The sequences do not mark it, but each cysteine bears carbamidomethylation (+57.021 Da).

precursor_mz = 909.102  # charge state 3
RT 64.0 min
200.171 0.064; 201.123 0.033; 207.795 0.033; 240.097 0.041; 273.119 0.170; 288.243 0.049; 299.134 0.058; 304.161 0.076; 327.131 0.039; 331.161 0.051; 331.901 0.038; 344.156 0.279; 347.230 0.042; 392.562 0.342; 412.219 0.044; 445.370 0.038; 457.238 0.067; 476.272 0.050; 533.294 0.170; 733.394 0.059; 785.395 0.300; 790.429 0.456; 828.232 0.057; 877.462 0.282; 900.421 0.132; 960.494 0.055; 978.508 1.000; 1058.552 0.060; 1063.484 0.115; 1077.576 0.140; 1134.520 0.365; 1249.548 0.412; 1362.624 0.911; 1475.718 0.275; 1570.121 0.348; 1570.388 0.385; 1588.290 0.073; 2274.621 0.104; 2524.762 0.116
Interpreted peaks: y3 (347.230); y4 (476.272); y5 (533.294); y8 (790.429); y9 (877.462); y10-H2O (960.494); y10 (978.508); y11 (1077.576)
Match: SDGVEDNVESTSSIDLVTSGSLGETVK (fairly confident, 90%)
Molecular formula: C111H185N29O50 | Explained intensity: 30% | Precursor neutral mass: 2724.284 Da
Likely co-fragmented peptide: SGQAILDAYDYQAFTR, charge 2, m/z 909.94; its peaks: b3 (273.119); b4 (344.156); b5 (457.238); y6 (785.395); y7 (900.421); y8 (1063.484); y9 (1134.520); y10 (1249.548); y11 (1362.624); y12 (1475.718)

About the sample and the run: The sample derives from Schistosoma mansoni. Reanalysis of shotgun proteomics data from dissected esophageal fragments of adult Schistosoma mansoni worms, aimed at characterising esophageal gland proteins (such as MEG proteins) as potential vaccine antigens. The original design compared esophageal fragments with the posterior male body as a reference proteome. Conditions of this sample: material: esophageal fragment of adult worm; time: adult, 45 days after mouse infection. The enzyme used for digestion was trypsin. For these measurements the instrument was Q Exactive HF.